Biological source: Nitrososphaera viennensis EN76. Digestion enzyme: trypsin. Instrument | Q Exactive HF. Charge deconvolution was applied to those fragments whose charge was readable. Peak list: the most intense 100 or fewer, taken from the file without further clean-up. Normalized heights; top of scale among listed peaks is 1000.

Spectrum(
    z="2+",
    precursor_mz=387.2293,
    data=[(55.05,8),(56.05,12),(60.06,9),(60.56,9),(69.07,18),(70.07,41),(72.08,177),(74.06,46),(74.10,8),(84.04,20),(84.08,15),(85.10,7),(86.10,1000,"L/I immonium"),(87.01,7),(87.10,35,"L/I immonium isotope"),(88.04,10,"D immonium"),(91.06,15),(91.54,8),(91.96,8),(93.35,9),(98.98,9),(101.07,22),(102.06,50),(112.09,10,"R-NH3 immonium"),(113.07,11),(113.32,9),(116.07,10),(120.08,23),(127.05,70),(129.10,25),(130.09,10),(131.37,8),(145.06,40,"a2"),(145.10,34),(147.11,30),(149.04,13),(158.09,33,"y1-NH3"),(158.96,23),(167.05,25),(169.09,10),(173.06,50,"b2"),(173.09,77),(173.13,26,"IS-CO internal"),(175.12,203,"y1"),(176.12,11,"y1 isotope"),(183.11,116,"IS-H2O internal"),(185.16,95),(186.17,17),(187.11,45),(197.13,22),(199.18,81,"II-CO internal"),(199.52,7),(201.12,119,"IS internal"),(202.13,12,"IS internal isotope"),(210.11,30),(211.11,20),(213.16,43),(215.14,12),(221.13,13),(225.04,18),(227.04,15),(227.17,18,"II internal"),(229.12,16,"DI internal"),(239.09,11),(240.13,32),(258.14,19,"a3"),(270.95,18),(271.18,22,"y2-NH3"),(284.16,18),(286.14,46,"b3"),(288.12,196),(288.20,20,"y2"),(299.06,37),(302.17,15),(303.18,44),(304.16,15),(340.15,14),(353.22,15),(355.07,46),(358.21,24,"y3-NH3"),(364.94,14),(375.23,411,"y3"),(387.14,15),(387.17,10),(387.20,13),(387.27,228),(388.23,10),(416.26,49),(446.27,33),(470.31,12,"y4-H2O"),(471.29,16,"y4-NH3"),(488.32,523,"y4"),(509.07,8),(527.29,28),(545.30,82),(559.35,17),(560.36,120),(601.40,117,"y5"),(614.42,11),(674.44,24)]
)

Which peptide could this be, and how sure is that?
GDIISIR [98%]

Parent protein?
Uncharacterized protein (NVIE_016740, A0A060HS03), residues 935 to 941.

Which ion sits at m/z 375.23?
At m/z 375.23 the ion is y3, which denotes the last 3 residues (SIR), charge 1+.

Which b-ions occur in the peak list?
b2 and b3.